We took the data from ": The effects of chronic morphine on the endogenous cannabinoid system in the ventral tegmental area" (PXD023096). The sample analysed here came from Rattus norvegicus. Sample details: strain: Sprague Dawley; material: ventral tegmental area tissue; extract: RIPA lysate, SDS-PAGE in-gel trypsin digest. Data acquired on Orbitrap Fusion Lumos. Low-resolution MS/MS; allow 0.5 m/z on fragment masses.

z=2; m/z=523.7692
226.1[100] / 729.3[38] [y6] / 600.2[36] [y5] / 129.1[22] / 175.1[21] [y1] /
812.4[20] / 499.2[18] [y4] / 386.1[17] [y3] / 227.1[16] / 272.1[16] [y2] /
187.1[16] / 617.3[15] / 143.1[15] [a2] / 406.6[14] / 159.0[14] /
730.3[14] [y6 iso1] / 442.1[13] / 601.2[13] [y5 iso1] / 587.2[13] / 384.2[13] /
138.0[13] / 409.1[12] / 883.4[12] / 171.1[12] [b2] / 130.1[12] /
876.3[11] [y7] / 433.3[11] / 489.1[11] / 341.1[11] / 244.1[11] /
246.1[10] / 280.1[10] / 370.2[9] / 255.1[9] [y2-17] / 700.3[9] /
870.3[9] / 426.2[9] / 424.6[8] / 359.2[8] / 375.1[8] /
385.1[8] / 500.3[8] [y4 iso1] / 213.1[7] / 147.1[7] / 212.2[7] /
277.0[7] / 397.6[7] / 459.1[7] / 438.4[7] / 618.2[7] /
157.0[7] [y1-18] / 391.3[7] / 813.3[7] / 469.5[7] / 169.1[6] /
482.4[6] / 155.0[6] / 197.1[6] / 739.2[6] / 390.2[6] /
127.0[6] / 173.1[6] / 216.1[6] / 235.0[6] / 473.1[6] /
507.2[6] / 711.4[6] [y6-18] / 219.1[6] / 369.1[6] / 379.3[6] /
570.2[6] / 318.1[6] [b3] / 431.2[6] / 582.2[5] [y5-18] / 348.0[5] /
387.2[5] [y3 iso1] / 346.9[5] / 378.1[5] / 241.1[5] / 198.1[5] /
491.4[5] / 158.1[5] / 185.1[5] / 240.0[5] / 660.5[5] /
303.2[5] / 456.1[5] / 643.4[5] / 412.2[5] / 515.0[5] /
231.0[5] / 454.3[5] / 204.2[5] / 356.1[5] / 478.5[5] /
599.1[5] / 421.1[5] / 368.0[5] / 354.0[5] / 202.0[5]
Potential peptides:
  VAM(ox)ETINPR	near certain
Mods: oxidation on M3; Chemical formula: C43H75N13O15S; Protein match: Elongator complex protein 1 (Elp1, Q8VHU4); Species: Rattus norvegicus; Order taken from the database: V1-A2